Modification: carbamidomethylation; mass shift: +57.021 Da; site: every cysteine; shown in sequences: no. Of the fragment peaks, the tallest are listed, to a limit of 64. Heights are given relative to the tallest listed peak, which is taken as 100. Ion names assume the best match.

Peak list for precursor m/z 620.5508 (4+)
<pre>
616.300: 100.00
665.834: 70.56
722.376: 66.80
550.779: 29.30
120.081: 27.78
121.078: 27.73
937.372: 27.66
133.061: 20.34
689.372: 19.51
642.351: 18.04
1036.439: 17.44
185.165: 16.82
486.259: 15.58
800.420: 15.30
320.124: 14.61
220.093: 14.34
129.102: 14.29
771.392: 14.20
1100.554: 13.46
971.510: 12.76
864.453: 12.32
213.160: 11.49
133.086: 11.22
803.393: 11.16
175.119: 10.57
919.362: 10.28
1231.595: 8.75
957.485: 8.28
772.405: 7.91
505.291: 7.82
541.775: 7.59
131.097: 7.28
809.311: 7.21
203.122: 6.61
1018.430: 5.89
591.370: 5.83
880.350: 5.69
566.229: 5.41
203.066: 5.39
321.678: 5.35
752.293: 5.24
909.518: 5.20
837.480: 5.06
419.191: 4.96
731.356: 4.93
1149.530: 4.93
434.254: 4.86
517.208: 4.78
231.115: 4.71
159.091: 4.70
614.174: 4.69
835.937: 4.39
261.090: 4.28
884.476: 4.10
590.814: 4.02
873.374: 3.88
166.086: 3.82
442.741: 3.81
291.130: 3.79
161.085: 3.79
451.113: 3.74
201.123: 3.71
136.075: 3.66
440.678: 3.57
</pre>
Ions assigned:
mz,ion
175.12,y1
434.25,y3
505.29,y4
642.35,y5
321.68,y5++
771.39,y6
884.48,y7
442.74,y7++
971.51,y8
486.26,y8++
1100.55,y9
550.78,y9++
1231.60,y10
616.30,y10++
665.83,y11++
722.38,y12++
800.42,y14++
835.94,y15++
864.45,y16++
957.49,y18++
320.12,b3
419.19,b4
566.23,b5
752.29,b7
809.31,b8
880.35,b9
937.37,b10
1036.44,b11
1149.53,b12
541.78,y9-H2O++
873.37,b10-CH4SO
919.36,b10-H2O
1018.43,b11-H2O
185.17,int. VL-CO
201.12,int. SL
203.12,int. VM-CO
213.16,int. VL
231.12,int. VM
261.09,int. ME
120.08,immonium F
772.41,y6 iso1
Best hit: DGFVM[Oxidation]GEGAGVLVMESLEHAMKR
Confidence in the match: very high, 99%
Modified residues: oxidation on M5
Error: +1.4 ppm
Bonds covered: 18 of 22
From protein: 3-oxoacyl-[acyl-carrier-protein] synthase I, chloroplastic (KAS1, P52410)
Location: 288-310
Taxon: Arabidopsis thaliana
Neutral mass: 2478.174 Da
Order taken from the database: D1-F3, G6-E7, M21-K22

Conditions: Sample origin: Arabidopsis thaliana. Experimental condition: material: aerial parts; treatment: wind 4 m/s for 5 min; genotype: MKK1-TurboID transgenic. MS used: Orbitrap Fusion Lumos.